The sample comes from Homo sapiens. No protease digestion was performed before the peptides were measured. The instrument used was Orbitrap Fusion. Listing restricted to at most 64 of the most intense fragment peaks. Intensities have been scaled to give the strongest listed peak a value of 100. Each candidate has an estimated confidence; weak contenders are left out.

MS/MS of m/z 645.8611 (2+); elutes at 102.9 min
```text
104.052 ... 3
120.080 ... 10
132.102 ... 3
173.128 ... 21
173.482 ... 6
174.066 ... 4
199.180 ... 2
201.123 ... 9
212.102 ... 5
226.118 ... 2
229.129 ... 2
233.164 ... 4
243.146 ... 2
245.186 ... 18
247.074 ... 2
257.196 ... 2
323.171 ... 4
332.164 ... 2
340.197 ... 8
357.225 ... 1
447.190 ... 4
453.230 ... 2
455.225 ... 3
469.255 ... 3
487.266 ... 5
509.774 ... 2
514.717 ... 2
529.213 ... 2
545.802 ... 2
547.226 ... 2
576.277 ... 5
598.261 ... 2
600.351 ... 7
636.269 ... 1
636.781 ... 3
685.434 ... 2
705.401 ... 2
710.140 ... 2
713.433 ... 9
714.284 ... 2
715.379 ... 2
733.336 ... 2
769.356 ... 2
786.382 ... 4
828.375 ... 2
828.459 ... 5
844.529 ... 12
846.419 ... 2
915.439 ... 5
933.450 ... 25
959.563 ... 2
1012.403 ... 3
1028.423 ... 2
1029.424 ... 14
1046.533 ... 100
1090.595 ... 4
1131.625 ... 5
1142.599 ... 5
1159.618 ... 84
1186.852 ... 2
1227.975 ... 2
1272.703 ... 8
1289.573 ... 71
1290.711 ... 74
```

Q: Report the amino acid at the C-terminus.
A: Leucine or isoleucine (L/I)

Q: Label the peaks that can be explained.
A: y1 at 132.102, y2 at 245.186, y7 at 844.529, y8 at 959.563, y9 at 1090.595, y9^2 at 545.802, b2 at 201.123, b3 at 332.164, b4 at 447.190, b7 at 786.382, b8 at 933.450, b9 at 1046.533, b10 at 1159.618, b7-NH3 at 769.356, b8-H2O at 915.439, b10-NH3 at 1142.599, a2 at 173.128, a10 at 1131.625, parent at 1290.711, int(PN) at 212.102, int(NK) at 243.146, int(MD) at 247.074, int(PNK) at 340.197, int(DPNK) at 455.225, int(PNKF) at 487.266, int(PNKFL) at 600.351, int(PNKFLL) at 713.433, immonium M at 104.052, immonium F at 120.080

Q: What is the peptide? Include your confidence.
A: SLMDPNKFLLL
How sure: firm
Also possible: none close

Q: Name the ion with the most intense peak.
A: What appears at m/z 1046.533 is b9, namely the first 9 residues (SLMDPNKFL), charge 1+.